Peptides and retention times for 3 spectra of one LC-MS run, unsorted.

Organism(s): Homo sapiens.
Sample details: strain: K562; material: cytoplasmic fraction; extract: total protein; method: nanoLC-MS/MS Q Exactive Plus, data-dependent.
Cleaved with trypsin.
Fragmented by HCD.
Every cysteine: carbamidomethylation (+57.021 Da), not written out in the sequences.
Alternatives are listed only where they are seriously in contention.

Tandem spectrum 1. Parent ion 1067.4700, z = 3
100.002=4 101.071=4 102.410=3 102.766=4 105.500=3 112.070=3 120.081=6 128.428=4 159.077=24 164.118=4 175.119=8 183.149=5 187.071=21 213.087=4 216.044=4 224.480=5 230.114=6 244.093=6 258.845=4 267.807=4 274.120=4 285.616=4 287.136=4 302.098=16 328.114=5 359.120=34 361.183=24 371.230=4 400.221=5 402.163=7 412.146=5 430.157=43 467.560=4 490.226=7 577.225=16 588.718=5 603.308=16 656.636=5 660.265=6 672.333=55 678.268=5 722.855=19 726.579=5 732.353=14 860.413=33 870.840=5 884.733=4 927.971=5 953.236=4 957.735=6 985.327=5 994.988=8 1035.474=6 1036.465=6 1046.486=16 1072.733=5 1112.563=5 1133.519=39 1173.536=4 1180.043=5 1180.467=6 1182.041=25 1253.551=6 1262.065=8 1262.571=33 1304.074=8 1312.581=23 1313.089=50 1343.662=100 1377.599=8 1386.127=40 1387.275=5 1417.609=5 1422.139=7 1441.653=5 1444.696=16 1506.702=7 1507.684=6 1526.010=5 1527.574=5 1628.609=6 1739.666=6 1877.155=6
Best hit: DADGAFTCCTNDKATQTPLSWQELEGER 99%
Peak labels: Q immonium at 101.071, F immonium at 120.081, a2+ at 159.077, y1+ at 175.119, b2+ at 187.071, internal TQ at 230.114, internal ADG at 244.093, internal SW at 274.120, y2-NH3+ at 287.136, b3+ at 302.098, b4+ at 359.120, y3+ at 361.183, a5+ at 402.163, b5-H2O+ at 412.146, b5+ at 430.157, y4+ at 490.226, b6+ at 577.225, y5+ at 603.308, b7-H2O+ at 660.265, y11++ at 672.333, b7+ at 678.268, y12++ at 722.855, y6+ at 732.353, y7+ at 860.413, y16-H2O++ at 927.971, y8+ at 1046.486, y9+ at 1133.519, y20-NH3++ at 1173.536, y20++ at 1182.041, y21-NH3++ at 1253.551, y21++ at 1262.065, y22-NH3++ at 1304.074, y22++ at 1312.581, y22++ isotope at 1313.089, y11+ at 1343.662, y23-NH3++ at 1377.599, y23++ at 1386.127, y25-NH3++ at 1441.653, y12+ at 1444.696, y26++ at 1507.684, b14+ at 1527.574, b15+ at 1628.609, b16-NH3+ at 1739.666
tR = 116.0 min

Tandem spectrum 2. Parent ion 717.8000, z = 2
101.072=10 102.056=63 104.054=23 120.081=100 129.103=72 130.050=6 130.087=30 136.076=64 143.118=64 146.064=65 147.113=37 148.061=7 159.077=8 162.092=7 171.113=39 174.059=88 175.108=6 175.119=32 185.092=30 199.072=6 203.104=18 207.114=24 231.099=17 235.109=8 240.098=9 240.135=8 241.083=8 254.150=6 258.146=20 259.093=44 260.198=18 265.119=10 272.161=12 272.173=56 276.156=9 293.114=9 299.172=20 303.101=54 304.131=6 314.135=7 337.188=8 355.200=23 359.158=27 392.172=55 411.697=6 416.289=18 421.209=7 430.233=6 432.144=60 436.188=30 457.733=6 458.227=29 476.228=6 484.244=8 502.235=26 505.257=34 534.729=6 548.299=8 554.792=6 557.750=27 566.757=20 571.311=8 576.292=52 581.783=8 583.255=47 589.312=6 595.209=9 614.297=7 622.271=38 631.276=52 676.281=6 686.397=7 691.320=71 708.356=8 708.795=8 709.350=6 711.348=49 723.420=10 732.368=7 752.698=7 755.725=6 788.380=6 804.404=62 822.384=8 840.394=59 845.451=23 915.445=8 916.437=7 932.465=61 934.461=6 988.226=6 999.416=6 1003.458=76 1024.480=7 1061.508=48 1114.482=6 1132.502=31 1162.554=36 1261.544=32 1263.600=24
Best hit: (+42.01)-MEEYEKFCEK 99%
Peak labels: E immonium at 102.056, M immonium at 104.054, F immonium at 120.081, y1-H2O+ at 129.103, y1-NH3+ at 130.087, Y immonium at 136.076, a1+ at 146.064, y1+ at 147.113, b1+ at 174.059, internal EE-CO at 231.099, internal EE-H2O at 241.083, y2-H2O+ at 258.146, internal EE at 259.093, internal EY-CO at 265.119, y2+ at 276.156, internal EY at 293.114, b2+ at 303.101, y6-H2O++ at 411.697, internal YEK at 421.209, b3+ at 432.144, y3+ at 436.188, y7++ at 502.235, y8-H2O++ at 557.750, y8++ at 566.757, y4+ at 583.255, b4+ at 595.209, y9-H2O++ at 622.271, y9++ at 631.276, parent-H2O++ at 708.795, y5+ at 711.348, y6-H2O+ at 822.384, y6+ at 840.394, b7+ at 999.416, y7+ at 1003.458, y8-H2O+ at 1114.482, y8+ at 1132.502, y9+ at 1261.544
tR = 83.7 min

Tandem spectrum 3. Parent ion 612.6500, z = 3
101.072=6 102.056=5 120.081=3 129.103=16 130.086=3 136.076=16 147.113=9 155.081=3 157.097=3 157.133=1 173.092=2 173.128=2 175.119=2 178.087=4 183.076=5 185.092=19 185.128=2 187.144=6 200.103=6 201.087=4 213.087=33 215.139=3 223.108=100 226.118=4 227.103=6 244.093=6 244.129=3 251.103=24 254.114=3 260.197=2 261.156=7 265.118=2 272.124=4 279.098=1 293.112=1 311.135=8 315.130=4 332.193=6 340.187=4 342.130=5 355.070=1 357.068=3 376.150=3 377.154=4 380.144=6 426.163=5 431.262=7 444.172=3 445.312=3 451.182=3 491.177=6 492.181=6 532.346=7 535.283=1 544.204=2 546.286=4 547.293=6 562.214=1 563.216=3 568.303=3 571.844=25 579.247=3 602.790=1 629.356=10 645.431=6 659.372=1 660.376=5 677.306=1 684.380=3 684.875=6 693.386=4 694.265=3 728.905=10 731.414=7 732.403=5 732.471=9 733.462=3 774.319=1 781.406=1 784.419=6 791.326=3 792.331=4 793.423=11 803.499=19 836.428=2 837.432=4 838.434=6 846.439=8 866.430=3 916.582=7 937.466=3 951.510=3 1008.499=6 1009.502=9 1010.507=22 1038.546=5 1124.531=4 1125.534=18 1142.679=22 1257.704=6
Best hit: SYEAQDPEIASLSGKLK 99%
Peak labels: Q immonium at 101.072, E immonium at 102.056, y1-H2O+ at 129.103, y1-NH3+ at 130.086, Y immonium at 136.076, y1+ at 147.113, internal IA-CO at 157.133, internal EA-CO at 173.092, internal EA-H2O at 183.076, internal DP-CO at 185.092, internal IA at 185.128, internal AQ at 200.103, internal EA at 201.087, internal DP at 213.087, a2+ at 223.108, internal PE at 227.103, internal QD at 244.093, b2+ at 251.103, y2+ at 260.197, internal YE-CO at 265.118, internal YE at 293.112, internal AQD at 315.130, internal PEI at 340.187, internal DPE at 342.130, b3+ at 380.144, internal EAQD at 444.172, y4+ at 445.312, b4+ at 451.182, y5+ at 532.346, b5-NH3+ at 562.214, y11++ at 571.844, b5+ at 579.247, y12++ at 629.356, y6+ at 645.431, y13-H2O++ at 684.380, y13-NH3++ at 684.875, y13++ at 693.386, b6+ at 694.265, y14++ at 728.905, y15-H2O++ at 784.419, b7+ at 791.326, y15++ at 793.423, y8+ at 803.499, y9+ at 916.582, y11+ at 1142.679, y12+ at 1257.704
tR = 85.1 min